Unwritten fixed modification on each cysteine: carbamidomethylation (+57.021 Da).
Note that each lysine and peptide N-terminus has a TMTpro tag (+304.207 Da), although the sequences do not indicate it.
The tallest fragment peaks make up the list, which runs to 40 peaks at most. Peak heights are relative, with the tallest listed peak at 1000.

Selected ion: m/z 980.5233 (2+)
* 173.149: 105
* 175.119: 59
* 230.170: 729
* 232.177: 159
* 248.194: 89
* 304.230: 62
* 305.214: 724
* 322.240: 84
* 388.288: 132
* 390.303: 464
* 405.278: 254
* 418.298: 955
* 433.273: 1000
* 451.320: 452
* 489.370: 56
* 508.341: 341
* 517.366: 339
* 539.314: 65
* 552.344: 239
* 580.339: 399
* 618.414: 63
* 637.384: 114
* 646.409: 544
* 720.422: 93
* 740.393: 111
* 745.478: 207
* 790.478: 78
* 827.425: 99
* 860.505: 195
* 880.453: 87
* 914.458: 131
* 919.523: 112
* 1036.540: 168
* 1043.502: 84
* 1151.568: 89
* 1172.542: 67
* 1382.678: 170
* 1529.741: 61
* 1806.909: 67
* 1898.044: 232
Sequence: IVEVN(deam)GVCM(ox)EGK
Confidence: almost certain, 99%
Error: +0.9 ppm
Bonds covered: 8 of 11
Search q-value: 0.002
Protein: Na(+)/H(+) exchange regulatory cofactor NHE-RF1 (NHERF1, O14745)
Organism: Homo sapiens
Measured neutral mass: 1959.032 Da
Ion assignments:
418.298  b1
305.214  whole tag
646.409  b3
390.303  a1
451.320  y1
508.341  y2
517.366  b2
745.478  b4
860.505  b5
1036.540  y7-CH4SO
637.384  y3
720.422  y4-CH4SO
1151.568  y8-CH4SO
880.453  y5-CH4SO
618.414  a3
489.370  a2

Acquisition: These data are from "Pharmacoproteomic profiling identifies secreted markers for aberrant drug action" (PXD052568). Sample origin: Homo sapiens. The study profiled the effects of 46 drugs and 8 tool compounds with different levels of liver-injury concern on the secretome of HepaRG hepatocyte-like cells, using TMT-based proteomics. Intracellular thermal proteome profiling was used to link dysregulated mechanisms to extracellular markers. The protein sample was treated with trypsin for digestion.